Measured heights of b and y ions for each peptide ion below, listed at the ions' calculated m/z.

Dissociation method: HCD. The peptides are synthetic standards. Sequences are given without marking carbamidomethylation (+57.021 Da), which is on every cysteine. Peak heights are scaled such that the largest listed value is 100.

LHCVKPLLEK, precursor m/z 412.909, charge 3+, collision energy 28
147.113	25	y1
251.150	52	b2
276.155	10	y2
300.192	43	y5++
319.676	3	b5++
364.239	3	y6++
368.202	8	b6++
389.239	15	y3
411.181	33	b3
424.744	9	b7++
481.286	8	b8++
493.789	63	y8++
502.324	12	y4
510.249	21	b4
545.807	7	b9++
562.318	100	y9++
599.376	62	y5
638.344	6	b5
727.471	5	y6
826.540	5	y7
986.570	2	y8

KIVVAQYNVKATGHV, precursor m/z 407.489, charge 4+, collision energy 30
118.086	15	y1
242.186	8	b2
255.145	19	y2
306.677	7	y6++
312.167	15	y3
341.255	92	b3
356.211	9	y7++
413.233	30	y8++
440.323	100	b4
484.251	49	y5
494.764	74	y9++
511.360	27	b5
558.793	13	y10++
594.312	20	y11++
612.346	58	y6
639.419	5	b6
711.415	24	y7
825.458	17	y8
988.521	6	y9

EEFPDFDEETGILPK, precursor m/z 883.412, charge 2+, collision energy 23
147.113	2	y1
244.166	28	y2
259.092	37	b2
357.250	20	y3
406.161	16	b3
470.334	1	y4
503.214	1	b4
527.355	3	y5
618.241	2	b5
628.403	5	y6
680.835	100	y12++
754.369	64	y13++
757.445	4	y7
765.309	3	b6
818.891	1	y14++
880.336	1	b7
886.488	7	y8
1001.515	15	y9
1009.379	1	b8
1138.421	1	b9
1148.583	8	y10
1239.469	1	b10
1263.610	6	y11
1296.490	1	b11
1360.663	49	y12
1409.574	3	b12
1507.731	4	y13
1522.658	3	b13

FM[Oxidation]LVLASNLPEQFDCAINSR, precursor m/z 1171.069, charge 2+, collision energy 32
175.119	4	y1
262.151	5	y2
295.111	51	b2
376.194	16	y3
408.195	56	b3
489.278	7	y4
507.264	22	b4
560.315	6	y5
620.348	7	b5
668.801	2	y11++
691.385	6	b6
720.346	28	y6
778.417	2	b7
835.373	8	y7
892.460	3	b8
982.441	9	y8
1005.544	8	b9
1110.500	9	y9
1239.542	3	y10
1336.595	100	y11
1449.679	15	y12
1563.722	10	y13
1650.754	23	y14
1721.791	17	y15
1834.875	15	y16
1933.944	2	y17

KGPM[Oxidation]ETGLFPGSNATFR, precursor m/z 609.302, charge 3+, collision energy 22
175.119	1	y1
304.661	1	y5++
322.187	1	y2
348.177	1	y6++
359.165	1	b7++
415.707	4	b8++
423.235	2	y3
425.214	100	y8++
430.212	1	b4
489.242	5	b9++
494.272	2	y4
498.749	12	y9++
537.768	1	b10++
559.254	1	b5
566.279	1	b11++
608.315	2	y5
634.325	1	y12++
660.302	1	b6
666.816	1	b13++
695.347	2	y6
702.335	1	b14++
717.324	4	b7
752.369	6	y7
752.859	1	b15++
830.408	28	b8
849.421	38	y8
977.476	31	b9
996.490	1	y9
1131.550	1	b11

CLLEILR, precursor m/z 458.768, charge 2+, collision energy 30
175.119	9	y1
274.122	23	b2
288.203	6	y2
322.211	1	y5++
387.206	7	b3
401.287	15	y3
516.249	1	b4
530.330	38	y4
643.414	100	y5
756.498	12	y6

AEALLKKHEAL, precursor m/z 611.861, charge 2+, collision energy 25
201.087	16	b2
272.124	25	b3
385.208	21	b4
446.274	12	b8++
498.292	22	b5
510.795	47	b9++
511.821	67	y9++
546.314	100	b10++
597.336	23	y5
725.430	25	y6
754.482	18	b7
838.515	21	y7

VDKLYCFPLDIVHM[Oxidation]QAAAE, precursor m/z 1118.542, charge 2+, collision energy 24
343.198	10	b3
456.282	24	b4
489.230	6	y5
619.345	20	b5
636.266	10	y6
773.325	33	y7
779.376	16	b6
872.393	17	y8
926.444	61	b7
938.460	27	b15++
973.979	46	b16++
985.477	28	y9
1009.497	83	b17++
1011.495	33	y17++
1045.016	100	b18++
1100.504	19	y10
1136.581	9	b9
1251.608	20	b10
1310.641	61	y12
1457.709	27	y13
1463.760	18	b12
1600.819	16	b13
1617.740	19	y14
1747.855	6	b14
1780.803	21	y15

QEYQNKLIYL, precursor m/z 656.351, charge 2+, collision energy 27
132.102	13	y1
258.108	14	b2
295.165	100	y2
408.249	5	y3
452.730	13	b7++
590.803	8	b9++
763.471	9	y6
904.452	21	b7
1017.536	50	b8
1054.593	16	y8

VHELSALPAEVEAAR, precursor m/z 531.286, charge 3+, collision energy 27
175.119	2	y1
223.622	1	y4++
237.135	2	b2
246.156	2	y2
273.156	2	y5++
317.193	7	y3
319.169	1	b6++
337.677	1	y6++
366.177	3	b3
375.711	3	b7++
421.722	100	y8++
424.237	6	b8++
446.236	17	y4
459.756	2	b9++
478.264	2	y9++
479.261	3	b4
524.277	2	b10++
545.304	18	y5
566.293	2	b5
573.811	1	b11++
637.330	32	b6
638.333	8	b12++
674.347	20	y6
709.370	1	b14++
745.384	16	y7
750.414	38	b7
842.437	28	y8
918.504	2	b9
1047.547	2	b10

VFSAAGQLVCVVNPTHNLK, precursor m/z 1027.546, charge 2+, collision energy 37
147.113	6	y1
247.144	41	b2
334.176	22	b3
374.240	27	y3
476.250	14	b5
511.293	53	y9++
511.299	53	y4
533.272	6	b6
612.346	8	y5
661.330	8	b7
709.399	100	y6
774.414	12	b8
823.442	40	y7
922.510	28	y8
1181.609	46	y10
1280.678	26	y11
1393.762	16	y12
1578.842	11	y14
1649.879	7	y15

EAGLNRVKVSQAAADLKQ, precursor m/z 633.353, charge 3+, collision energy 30
147.076	17	y1
201.087	7	b2
258.108	10	b3
275.171	15	y2
371.193	3	b4
388.255	24	y3
434.754	1	b8++
484.288	13	b9++
503.282	3	y4
515.780	1	y10++
527.804	4	b10++
574.320	8	y5
579.828	1	y11++
591.833	5	b11++
627.352	37	b12++
641.337	5	b6
645.357	10	y6
662.870	6	b13++
698.389	9	b14++
716.394	9	y7
740.405	13	b7
755.902	100	b15++
764.434	4	y14++
812.444	34	b16++
820.976	9	y15++
844.452	3	y8
849.487	8	y16++
868.500	11	b8
876.492	11	b17++
885.005	2	y17++
931.484	5	y9
967.568	7	b9
1030.553	2	y10
1054.600	2	b10

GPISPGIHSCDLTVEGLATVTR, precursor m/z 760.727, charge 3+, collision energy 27
155.081	1	b2
175.119	3	y1
268.166	2	b3
276.167	4	y2
355.198	14	b4
375.235	5	y3
452.250	4	b5
473.272	2	y9++
476.283	12	y4
547.320	25	y5
668.322	9	b13++
717.425	43	y7
717.856	3	b14++
717.867	3	y13++
761.383	100	y14++
782.377	7	b15++
810.888	3	b16++
829.912	4	y15++
846.468	35	y8
886.454	2	y16++
914.965	4	y17++
945.536	14	y9
963.491	86	y18++
1046.584	7	y10
1234.589	4	b12
1335.636	4	b13
1521.758	2	y14